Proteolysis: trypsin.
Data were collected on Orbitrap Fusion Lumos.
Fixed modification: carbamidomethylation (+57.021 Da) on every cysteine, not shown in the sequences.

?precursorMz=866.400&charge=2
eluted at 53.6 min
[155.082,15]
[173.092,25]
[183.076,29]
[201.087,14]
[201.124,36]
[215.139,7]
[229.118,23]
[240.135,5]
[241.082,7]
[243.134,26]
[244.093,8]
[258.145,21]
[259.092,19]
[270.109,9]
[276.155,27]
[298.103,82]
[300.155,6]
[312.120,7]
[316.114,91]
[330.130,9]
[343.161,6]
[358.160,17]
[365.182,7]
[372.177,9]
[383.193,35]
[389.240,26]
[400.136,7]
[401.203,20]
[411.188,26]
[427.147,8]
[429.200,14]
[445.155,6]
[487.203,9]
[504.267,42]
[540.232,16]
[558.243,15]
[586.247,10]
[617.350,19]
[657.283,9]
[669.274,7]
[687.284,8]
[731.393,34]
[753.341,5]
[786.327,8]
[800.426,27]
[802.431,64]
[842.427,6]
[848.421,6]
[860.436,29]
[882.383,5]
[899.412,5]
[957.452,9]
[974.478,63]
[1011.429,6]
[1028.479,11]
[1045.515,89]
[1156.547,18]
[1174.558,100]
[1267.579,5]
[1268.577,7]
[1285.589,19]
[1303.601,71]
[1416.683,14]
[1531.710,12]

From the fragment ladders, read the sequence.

Precursor m/z = 866.400, charge = 2+, neutral mass = 1730.785 Da.

y series | from C-terminus | start H2O + H+ (19.018):
y2 276.155: +257.137 = maybe E + K, or R + T; order not shown
y3 389.240: +113.085 = L/I
y4 504.267: +115.027 = D
y5 617.350: +113.083 = L/I
y6 731.393: +114.043 = N
y7 860.436: +129.043 = E
y8 974.478: +114.042 = N
y9 1045.515: +71.037 = A
y10 1174.558: +129.043 = E
y11 1303.601: +129.043 = E
y12 1416.683: +113.082 = L/I
y13 1531.710: +115.027 = D
Spacing between the final y ion and MH+: 200.08 = maybe A + E; order not shown

In the b series, reading runs from the N-terminus and begins at a proton (1.007):
b2 201.087: +200.080 = maybe A + E; order not shown
b3 316.114: +115.027 = D
b4 429.200: +113.086 = L/I
b5 558.243: +129.043 = E
b6 687.284: +129.041 = E

The steps fix <gap 200.080>DLEEANENLDL<gap 257.137>, where a mass stands for residues that they leave open. I and L are not distinguished.

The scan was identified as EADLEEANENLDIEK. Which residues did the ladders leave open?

EA accounts for the 200.080 gap (calc. 200.080).
EK accounts for the 257.137 gap (calc. 257.138).
Its calculated mass is 1730.785 Da, and the precursor gives 1730.785.

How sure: near certain, 99%
Fragment assignments: 1174.558 -> y10; 316.114 -> b3; 1045.515 -> y9; 298.103 -> b3-18; 1303.601 -> y11; 974.478 -> y8; 504.267 -> y4; 201.124 -> int(DL-28); 731.393 -> y6; 183.076 -> b2-18; 860.436 -> y7; 276.155 -> y2; 389.240 -> y3; 411.188 -> b4-18; 243.134 -> int(LE); 173.092 -> a2; 229.118 -> int(DL); 258.145 -> y2-18; 401.203 -> a4; 617.350 -> y5; 1285.589 -> y11-18; 259.092 -> int(EE); 1156.547 -> y10-18; 358.160 -> int(DLE); 540.232 -> b5-18; 558.243 -> b5; 429.200 -> b4; 201.087 -> b2; 1416.683 -> y12; 1531.710 -> y13; 330.130 -> int(EEA); 957.452 -> y8-17; 487.203 -> int(DLEE); 372.177 -> int(LEE); 687.284 -> b6; 244.093 -> int(NE); 669.274 -> b6-18; 312.120 -> int(EEA-18); 215.139 -> int(LE-28); 241.082 -> int(EE-18); 343.161 -> int(NLD); 842.427 -> y7-18; 300.155 -> int(ADL)